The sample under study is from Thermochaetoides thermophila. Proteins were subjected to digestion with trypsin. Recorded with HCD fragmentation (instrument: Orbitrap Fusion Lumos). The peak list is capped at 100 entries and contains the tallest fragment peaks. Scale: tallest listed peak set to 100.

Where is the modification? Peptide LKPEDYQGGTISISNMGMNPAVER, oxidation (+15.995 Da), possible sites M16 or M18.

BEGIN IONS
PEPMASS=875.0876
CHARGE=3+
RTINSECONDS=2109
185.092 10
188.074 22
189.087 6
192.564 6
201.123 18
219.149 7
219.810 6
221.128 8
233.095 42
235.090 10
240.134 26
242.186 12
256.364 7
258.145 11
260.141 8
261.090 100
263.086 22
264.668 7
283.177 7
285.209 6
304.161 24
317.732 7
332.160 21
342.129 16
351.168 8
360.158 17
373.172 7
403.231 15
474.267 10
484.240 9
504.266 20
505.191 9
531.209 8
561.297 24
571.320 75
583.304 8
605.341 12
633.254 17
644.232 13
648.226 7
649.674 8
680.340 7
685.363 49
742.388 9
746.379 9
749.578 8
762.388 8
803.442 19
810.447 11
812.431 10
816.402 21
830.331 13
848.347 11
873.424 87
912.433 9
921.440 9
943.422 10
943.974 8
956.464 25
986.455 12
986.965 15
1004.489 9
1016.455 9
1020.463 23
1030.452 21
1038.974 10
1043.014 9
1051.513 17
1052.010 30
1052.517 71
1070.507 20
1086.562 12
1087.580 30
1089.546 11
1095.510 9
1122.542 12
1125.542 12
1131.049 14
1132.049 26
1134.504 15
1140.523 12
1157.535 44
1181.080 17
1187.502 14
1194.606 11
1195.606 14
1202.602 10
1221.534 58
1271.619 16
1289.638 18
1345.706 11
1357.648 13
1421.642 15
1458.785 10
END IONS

Agreement with y7 at 816.402 and y8 at 873.424 is found for M16 but not for M18. The site is M16, that is, LKPEDYQGGTISISNM[Oxidation]GMNPAVER.

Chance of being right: 99%
Fragment ions: 242.186 (b2), 304.161 (y2), 342.129 (int(PED)), 403.231 (y3), 474.267 (y4), 505.191 (int(PEDY)), 571.320 (y5), 583.304 (b5), 633.254 (int(PEDYQ)), 685.363 (y6), 746.379 (b6), 816.402 (y7), 873.424 (y8), 956.464 (y9-CH4SO), 1020.463 (y9), 1070.507 (y10-CH4SO), 1134.504 (y10), 1157.535 (y11-CH4SO), 1202.602 (b11), 1221.534 (y11), 1271.619 (b12-H2O), 1289.638 (b12), 1357.648 (y13-CH4SO), 1421.642 (y13)